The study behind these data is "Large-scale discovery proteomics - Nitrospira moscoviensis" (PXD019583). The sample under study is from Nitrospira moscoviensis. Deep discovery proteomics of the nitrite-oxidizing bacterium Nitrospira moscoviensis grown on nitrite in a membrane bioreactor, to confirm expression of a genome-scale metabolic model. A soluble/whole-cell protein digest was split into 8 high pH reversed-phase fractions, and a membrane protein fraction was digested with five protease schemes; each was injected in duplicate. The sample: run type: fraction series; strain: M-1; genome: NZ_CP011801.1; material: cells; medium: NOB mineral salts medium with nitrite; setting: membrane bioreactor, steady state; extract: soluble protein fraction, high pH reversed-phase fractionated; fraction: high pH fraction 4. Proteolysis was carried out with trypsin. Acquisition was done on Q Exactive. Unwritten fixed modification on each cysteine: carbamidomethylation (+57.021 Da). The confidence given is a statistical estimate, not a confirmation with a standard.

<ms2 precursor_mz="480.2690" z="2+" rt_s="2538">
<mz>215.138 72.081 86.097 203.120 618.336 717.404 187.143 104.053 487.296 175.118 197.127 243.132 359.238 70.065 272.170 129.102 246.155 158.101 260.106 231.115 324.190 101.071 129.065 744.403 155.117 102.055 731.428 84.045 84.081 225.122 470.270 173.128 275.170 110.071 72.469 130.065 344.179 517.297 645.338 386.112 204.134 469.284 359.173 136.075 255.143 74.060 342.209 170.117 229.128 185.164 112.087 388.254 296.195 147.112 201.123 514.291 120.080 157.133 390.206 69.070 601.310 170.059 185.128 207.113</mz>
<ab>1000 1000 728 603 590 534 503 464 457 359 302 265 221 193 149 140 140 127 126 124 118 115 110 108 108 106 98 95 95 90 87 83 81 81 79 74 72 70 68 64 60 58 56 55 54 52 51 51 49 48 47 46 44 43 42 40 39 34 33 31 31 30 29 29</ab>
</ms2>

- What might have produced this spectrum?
  EIVMQLAR [99%]

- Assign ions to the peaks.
  215.138 a2, 72.081 imm V, 86.097 imm L/I, 203.120 internal VM-CO, 618.336 y5, 717.404 y6, 104.053 imm M, 487.296 y4, 175.118 y1, 243.132 b2, 359.238 y3, 246.155 y2, 260.106 internal MQ, 231.115 internal VM, 324.190 b3-H2O, 101.071 imm Q, 102.055 a1, 84.045 imm E-H2O, 225.122 b2-H2O, 470.270 y4-NH3, 469.284 y4-H2O, 359.173 internal VMQ, 342.209 y3-NH3, 229.128 y2-NH3, 112.087 imm R-NH3, 157.133 internal LA-CO, 601.310 y5-NH3, 185.128 internal LA

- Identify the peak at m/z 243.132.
  The identity of the m/z 243.132 peak is b2: the first 2 residues (EI), charge 1+.